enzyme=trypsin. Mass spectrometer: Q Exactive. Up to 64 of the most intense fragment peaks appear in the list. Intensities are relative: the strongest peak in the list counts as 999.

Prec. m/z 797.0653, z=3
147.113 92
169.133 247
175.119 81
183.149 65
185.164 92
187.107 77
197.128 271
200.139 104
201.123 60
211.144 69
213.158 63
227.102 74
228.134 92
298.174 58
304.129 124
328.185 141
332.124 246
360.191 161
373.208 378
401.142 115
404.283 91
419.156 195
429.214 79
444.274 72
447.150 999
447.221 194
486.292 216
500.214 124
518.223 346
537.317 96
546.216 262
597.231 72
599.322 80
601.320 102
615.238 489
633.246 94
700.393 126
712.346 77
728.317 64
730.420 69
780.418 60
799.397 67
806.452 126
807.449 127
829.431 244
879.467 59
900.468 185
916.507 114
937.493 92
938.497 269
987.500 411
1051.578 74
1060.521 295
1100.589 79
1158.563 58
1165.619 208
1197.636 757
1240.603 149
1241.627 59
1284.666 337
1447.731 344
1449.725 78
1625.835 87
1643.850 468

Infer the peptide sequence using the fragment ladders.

The 3+ precursor ion, m/z 797.0653, has neutral mass 2388.174 Da.

y series (read from the C-terminus; start 19.018, water plus a proton):
y1 147.113: +128.095 = K
y3 373.208: +226.095 = possibly E + P
y4 486.292: +113.084 = L/I
y5 601.320: +115.028 = D
y6 700.393: +99.073 = V
y7 829.431: +129.038 = E
y8 900.468: +71.037 = A
y9 987.500: +87.032 = S
y10 1100.589: +113.089 = L/I
y11 1197.636: +97.047 = P
y12 1284.666: +87.030 = S
y13 1447.731: +163.065 = Y
y15 1643.850: +196.119 = possibly P + V
From the end of the y ladder to the whole peptide (MH+): 745.33 = a gap that this step does not resolve

Take a proton (1.007) as the start and read the b series from the N-terminus:
b(n) 332.124: +331.117 = a gap that this step does not resolve
b(n) 447.150: +115.026 = D
b(n) 546.216: +99.066 = V
b(n) 633.246: +87.030 = S

The complement of y 1643.850 lies 113.09 from b 633.246: L/I

Reading, N- to C-terminus: [331.117]DVSL[196.119]YSPLSAEVDL[226.095]K (unresolved stretches are given as masses). Read L as L or I.

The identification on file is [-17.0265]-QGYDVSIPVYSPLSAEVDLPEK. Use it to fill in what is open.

Gap 331.117 -> [-17.0265]-QGY (331.117)
Gap 196.119 -> PV (196.121)
Gap 226.095 -> PE (226.095)
Calculated mass 2388.174 Da; observed 2388.174 Da.

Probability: 99%
Fragment matches: y1 at 147.113 | y3 at 373.208 | y3++ at 187.107 | y4 at 486.292 | y5 at 601.320 | y6 at 700.393 | y7 at 829.431 | y8 at 900.468 | y9 at 987.500 | y10 at 1100.589 | y11 at 1197.636 | y11++ at 599.322 | y12 at 1284.666 | y13 at 1447.731 | y15 at 1643.850 | b3 at 332.124 | b4 at 447.150 | b5 at 546.216 | b6 at 633.246 | y15-H2O at 1625.835 | b6-H2O at 615.238 | b7-H2O at 728.317 | a3 at 304.129 | a4 at 419.156 | a5 at 518.223 | int(PV-CO) at 169.133 | int(IP-CO) at 183.149 | int(PV) at 197.128 | int(SI) at 201.123 | int(IP) at 211.144 | int(PE) at 227.102 | int(SIP) at 298.174 | int(VDL) at 328.185 | int(PVY) at 360.191 | int(PVYS) at 447.221